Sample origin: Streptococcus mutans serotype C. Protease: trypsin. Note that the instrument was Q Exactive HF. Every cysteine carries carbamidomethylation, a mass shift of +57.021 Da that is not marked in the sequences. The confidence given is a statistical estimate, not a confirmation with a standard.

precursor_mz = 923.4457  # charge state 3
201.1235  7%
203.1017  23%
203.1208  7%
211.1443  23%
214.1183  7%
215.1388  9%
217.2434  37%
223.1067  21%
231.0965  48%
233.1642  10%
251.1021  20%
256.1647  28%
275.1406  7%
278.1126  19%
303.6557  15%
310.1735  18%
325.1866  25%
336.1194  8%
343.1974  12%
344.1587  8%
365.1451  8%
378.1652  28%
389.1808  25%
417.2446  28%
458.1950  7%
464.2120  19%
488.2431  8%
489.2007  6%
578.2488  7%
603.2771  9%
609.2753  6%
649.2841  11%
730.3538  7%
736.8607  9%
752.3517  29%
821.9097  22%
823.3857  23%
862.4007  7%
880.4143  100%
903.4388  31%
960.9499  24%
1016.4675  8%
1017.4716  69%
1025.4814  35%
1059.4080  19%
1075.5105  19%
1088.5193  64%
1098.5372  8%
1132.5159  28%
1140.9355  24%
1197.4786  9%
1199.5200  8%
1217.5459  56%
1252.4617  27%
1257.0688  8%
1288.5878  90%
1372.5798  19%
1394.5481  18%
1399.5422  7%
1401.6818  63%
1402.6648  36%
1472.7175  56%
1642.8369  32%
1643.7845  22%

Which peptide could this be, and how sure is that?
GVVSYNVEDYGLALAEAHGAGYDLER
Confidence in the match: very strong, 99%
Lower-ranked matches: none found

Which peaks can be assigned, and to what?
417.2446 [y3], 752.3517 [y6], 823.3857 [y7], 880.4143 [y8], 1017.4716 [y9], 1088.5193 [y10], 1217.5459 [y11], 609.2753 [y11^2+], 1288.5878 [y12], 1401.6818 [y13], 1472.7175 [y14], 736.8607 [y14^2+], 1642.8369 [y16], 821.9097 [y16^2+], 903.4388 [y17^2+], 960.9499 [y18^2+], 1025.4814 [y19^2+], 1257.0688 [y23^2+], 256.1647 [b3], 343.1974 [b4], 862.4007 [y8-H2O], 1199.5200 [y11-H2O], 1016.4675 [y19-H2O^2+], 325.1866 [b4-H2O], 488.2431 [b5-H2O], 603.2771 [b6-NH3], 214.1183 [int(NV)], 223.1067 [int(SY-CO)], 251.1021 [int(SY)], 278.1126 [int(YN)], 336.1194 [int(DYG)], 365.1451 [int(SYN)], 464.2120 [int(VSYN)]

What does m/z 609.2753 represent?
For m/z 609.2753, the assignment is y11^2+: the last 11 residues (EAHGAGYDLER), charge 2+.

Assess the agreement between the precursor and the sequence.
Calculated m/z: 923.4436; error: +2.3 ppm.